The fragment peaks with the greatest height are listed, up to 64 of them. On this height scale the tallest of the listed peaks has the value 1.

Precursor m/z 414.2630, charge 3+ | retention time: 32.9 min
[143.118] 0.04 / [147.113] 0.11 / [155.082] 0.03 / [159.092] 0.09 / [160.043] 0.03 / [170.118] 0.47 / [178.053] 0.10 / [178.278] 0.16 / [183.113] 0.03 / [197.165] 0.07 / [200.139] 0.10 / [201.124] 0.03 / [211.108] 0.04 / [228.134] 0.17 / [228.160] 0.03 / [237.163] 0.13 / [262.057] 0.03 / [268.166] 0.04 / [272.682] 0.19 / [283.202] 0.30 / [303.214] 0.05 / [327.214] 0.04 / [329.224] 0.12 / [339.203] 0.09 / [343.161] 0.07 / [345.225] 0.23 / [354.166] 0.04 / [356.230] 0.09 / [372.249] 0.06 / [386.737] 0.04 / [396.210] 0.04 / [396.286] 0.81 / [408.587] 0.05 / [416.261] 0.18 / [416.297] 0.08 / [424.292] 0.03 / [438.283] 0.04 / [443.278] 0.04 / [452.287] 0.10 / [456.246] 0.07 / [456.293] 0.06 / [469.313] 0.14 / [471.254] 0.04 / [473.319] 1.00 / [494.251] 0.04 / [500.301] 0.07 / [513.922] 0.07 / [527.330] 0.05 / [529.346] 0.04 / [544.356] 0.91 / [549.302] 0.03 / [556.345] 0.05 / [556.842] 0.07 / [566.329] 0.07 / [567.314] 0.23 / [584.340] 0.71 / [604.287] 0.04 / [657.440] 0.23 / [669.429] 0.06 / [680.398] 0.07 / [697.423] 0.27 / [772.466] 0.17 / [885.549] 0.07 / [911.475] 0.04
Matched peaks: 147.113: y1 | 200.139: y3-NH3 2+ | 228.134: int LN | 237.163: y4 2+ | 272.682: y5 2+ | 303.214: y2 | 327.214: int GLR | 329.224: y6 2+ | 339.203: b3-NH3 | 343.161: int NLD | 356.230: b3 | 386.737: y7 2+ | 408.587: precursor-NH3 3+ | 416.297: y3 | 443.278: y8 2+ | 452.287: b4-NH3 | 456.246: int LNLD | 456.293: y4-NH3 | 469.313: b4 | 473.319: y4 | 500.301: y9 2+ | 527.330: y5-NH3 | 544.356: y5 | 556.345: a5 | 556.842: y10 2+ | 566.329: b5-H2O | 567.314: b5-NH3 | 584.340: b5 | 657.440: y6 | 669.429: a6 | 680.398: b6-NH3 | 697.423: b6 | 772.466: y7 | 885.549: y8
Interpretation: KLNLDLAGLRK, 99%
Mods: none; Explained intensity: 64%; Bonds covered: 10 of 10; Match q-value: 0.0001; Protein: Centlein (CNTLN, Q9NXG0); Species: Homo sapiens; Order not shown by the fragments: none

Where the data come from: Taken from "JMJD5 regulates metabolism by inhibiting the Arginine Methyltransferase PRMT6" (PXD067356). Species listed for the study: Homo sapiens and Mus musculus. Conditions of this sample: genotype: JMJD5 wild type. The enzyme used for digestion was trypsin. Fragmentation: HCD; instrument: Orbitrap Fusion Lumos.